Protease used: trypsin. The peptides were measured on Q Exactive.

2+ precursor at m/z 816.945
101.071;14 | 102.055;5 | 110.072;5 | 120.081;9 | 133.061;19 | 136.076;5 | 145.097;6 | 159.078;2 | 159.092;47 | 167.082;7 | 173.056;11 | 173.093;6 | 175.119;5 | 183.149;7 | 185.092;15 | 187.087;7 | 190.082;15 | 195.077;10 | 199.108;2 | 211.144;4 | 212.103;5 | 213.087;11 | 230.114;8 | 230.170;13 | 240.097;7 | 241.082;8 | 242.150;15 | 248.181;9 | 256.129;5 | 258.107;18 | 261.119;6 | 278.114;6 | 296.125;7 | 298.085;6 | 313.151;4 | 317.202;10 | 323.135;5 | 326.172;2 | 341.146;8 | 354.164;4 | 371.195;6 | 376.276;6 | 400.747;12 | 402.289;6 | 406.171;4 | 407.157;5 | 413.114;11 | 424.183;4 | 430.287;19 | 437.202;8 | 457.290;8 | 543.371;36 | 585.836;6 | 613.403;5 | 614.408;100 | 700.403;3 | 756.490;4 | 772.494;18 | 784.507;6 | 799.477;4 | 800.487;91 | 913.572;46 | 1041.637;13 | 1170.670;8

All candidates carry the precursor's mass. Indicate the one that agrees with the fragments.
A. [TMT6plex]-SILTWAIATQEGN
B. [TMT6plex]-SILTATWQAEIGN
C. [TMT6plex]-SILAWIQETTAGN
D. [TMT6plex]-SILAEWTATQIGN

C

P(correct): 99%
Peak annotations:
ion	m/z
b4+	614.408
b5+	800.487
immonium W	159.092
b6+	913.572
b3+	543.371
y1+	133.061
b2+	430.287
a5+	772.494
int. QE	258.107
y2+	190.082
int. IQ	242.150
immonium Q	101.071
b7+	1041.637
cleaved tag	230.170
y2-NH3+	173.056
b1+	317.202
int. TAG	230.114
b8+	1170.670
int. QE-H2O	240.097
int. TA	173.093
y3+	261.119
int. TA-CO	145.097
int. IQE	371.195
a2+	402.289
int. TAG-H2O	212.103
immonium E	102.055